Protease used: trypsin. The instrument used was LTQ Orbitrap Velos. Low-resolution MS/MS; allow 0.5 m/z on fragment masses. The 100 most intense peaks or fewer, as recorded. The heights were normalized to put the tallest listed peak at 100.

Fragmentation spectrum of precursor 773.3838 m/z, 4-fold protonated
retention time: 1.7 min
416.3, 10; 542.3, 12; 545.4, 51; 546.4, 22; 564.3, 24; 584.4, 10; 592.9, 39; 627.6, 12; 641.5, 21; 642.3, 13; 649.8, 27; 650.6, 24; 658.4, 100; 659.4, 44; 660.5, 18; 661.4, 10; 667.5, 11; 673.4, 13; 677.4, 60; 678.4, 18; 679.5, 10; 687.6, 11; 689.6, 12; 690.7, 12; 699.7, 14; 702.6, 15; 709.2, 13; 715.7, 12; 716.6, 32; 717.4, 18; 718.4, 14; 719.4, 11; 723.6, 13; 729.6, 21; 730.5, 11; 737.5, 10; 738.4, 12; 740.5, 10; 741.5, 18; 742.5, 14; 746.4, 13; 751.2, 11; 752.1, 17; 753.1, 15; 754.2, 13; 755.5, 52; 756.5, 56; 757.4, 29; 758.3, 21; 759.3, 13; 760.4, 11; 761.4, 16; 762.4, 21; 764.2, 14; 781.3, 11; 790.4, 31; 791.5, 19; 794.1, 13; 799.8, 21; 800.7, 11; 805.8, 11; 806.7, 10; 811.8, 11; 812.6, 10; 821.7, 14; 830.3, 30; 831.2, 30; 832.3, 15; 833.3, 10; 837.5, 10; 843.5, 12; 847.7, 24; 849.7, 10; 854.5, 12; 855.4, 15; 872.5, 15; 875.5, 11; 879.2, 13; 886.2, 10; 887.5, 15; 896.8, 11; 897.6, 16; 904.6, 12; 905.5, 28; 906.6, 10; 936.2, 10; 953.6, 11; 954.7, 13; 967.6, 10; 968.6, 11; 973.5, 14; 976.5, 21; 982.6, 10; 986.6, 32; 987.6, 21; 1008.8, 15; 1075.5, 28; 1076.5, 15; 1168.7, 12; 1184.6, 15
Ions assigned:
416.3,y_3
545.4,y_4
658.4,y_5
872.5,y_7
986.6,y_8
1184.6,y_10
592.9,y_10++
564.3,b_5
677.4,b_6
790.4,b_7
905.5,b_8
976.5,b_9
1075.5,b_10
716.6,b_13++
740.5,y_6-NH3
854.5,y_7-H2O
887.5,b_8-H2O
546.4,y_4 isotope
659.4,y_5 isotope
678.4,b_6 isotope
791.5,b_7 isotope
906.6,b_8 isotope
987.6,y_8 isotope
1076.5,b_10 isotope
Interpretation: N(+0.98)GDYLILDAVNNQVYVNPTNDVIEQLR
Conf.: probable
Modifications: deamidation on N1
Elemental formula: C135H212N36O47
Mass error: -7.9 ppm
Share of listed intensity explained: 37%
Cleavages seen: 13 of 26
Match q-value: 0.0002
Residues the ladder does not order: N1-L5, N11-Q13, V14-N17, P18-T19, D21-V22, Q25-R27